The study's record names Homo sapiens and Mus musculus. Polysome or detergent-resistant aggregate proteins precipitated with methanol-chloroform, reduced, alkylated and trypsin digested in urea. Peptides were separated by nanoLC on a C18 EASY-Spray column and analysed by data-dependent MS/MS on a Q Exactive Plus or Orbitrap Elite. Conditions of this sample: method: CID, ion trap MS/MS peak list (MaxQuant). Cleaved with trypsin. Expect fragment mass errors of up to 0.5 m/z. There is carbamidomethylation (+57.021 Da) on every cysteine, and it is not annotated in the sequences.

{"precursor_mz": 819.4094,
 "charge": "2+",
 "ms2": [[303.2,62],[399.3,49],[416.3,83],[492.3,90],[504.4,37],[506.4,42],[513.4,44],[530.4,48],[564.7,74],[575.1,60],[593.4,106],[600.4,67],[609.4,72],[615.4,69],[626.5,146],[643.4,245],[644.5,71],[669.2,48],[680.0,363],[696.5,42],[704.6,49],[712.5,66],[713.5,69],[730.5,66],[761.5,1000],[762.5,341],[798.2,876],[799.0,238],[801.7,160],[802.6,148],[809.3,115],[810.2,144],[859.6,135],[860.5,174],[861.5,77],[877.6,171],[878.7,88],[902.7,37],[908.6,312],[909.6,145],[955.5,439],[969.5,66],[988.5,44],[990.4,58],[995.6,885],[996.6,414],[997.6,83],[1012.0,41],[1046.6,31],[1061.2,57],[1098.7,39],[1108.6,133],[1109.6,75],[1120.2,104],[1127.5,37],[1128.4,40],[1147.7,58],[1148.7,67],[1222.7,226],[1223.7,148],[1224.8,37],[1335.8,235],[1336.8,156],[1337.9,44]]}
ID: MK[Carbamyl]LNISFPATGCQK
Probability correct: 70%
Next best: [Carbamyl]-MKLNISFPATGCQK 20%
Same sequence; the site is what is uncertain.
Ions assigned for the leading candidate: 761.5 = y7, 995.6 = y9, 996.6 = y9 M+1, 762.5 = y7 M+1, 908.6 = y8, 643.4 = b5, 1335.8 = y12, 1222.7 = y11, 860.5 = b7-NH3, 877.6 = b7, 1336.8 = y12 M+1, 1223.7 = y11 M+1, 626.5 = b5-NH3, 909.6 = y8 M+1, 859.6 = b7-H2O, 1108.6 = y10, 593.4 = y5, 492.3 = y4, 878.7 = b7 M+1, 416.3 = b3, 861.5 = b7-NH3 M+1, 1109.6 = y10 M+1, 644.5 = b5 M+1, 615.4 = a5, 713.5 = b6-NH3, 712.5 = b6-H2O, 730.5 = b6, 303.2 = b2, 399.3 = b3-NH3, 530.4 = b4, 513.4 = b4-NH3